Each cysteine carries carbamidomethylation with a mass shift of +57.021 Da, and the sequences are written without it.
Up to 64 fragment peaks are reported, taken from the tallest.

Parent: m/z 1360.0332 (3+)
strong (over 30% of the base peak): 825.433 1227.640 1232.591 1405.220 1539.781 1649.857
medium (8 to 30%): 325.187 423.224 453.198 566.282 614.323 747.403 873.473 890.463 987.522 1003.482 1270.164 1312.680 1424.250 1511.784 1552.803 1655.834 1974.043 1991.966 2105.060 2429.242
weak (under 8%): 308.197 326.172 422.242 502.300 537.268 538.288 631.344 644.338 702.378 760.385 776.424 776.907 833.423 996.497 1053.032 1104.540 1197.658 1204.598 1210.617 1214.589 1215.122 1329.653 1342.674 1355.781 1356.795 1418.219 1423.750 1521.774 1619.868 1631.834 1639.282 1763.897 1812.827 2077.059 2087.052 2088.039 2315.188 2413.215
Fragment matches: int. PPL = 308.197, int. PLN = 325.187, int. PLD = 326.172, int. PLNP = 422.242, int. PPLD = 423.224, int. PPEE = 453.198, y4 = 502.300, int. PPEEI = 566.282, y11²⁺ = 614.323, y5 = 631.344, b6 = 644.338, y6 = 702.378, y14²⁺ = 776.907, y15²⁺ = 825.433, y7 = 833.423, y18²⁺ = 987.522, b18²⁺ = 996.497, b9 = 1003.482, b19²⁺ = 1053.032, b10 = 1104.540, a11 = 1204.598, y11-NH3 = 1210.617, b11-H2O = 1214.589, b22²⁺ = 1215.122, y11 = 1227.640, b11 = 1232.591, y23²⁺ = 1270.164, b12 = 1329.653, y12 = 1342.674, y26²⁺ = 1423.750, y26²⁺ isotope = 1424.250, a14 = 1511.784, b14-H2O = 1521.774, b14 = 1539.781, y14 = 1552.803, y15-H2O = 1631.834, y15 = 1649.857, y16 = 1763.897, y18 = 1974.043, b18 = 1991.966, a19 = 2077.059, b19-H2O = 2087.052, b19-NH3 = 2088.039, b19 = 2105.060, b21 = 2315.188, b22 = 2429.242
Best match: ESLASRPFDTQPPLPPEEIPLNPPLDPPTVMAEQLNK (90%)
Theoretical neutral mass: 4077.0769 Da; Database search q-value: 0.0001; Neutral mass: 4077.078 Da

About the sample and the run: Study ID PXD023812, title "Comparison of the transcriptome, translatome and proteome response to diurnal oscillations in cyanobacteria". Origin (species): Synechocystis sp. PCC 6803 substr. GT-I. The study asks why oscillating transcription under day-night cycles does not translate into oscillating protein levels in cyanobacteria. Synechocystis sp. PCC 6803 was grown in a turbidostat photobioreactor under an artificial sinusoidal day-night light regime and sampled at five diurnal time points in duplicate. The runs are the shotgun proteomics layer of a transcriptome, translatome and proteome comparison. Sample details: strain: PCC 6803 substrain GT-I; material: cells; medium: BG-11; setting: turbidostat photobioreactor, artificial day-night light regime, 7% CO2. Digestion was done with trypsin. The instrument in this experiment was Q Exactive HF; ions were fragmented by HCD.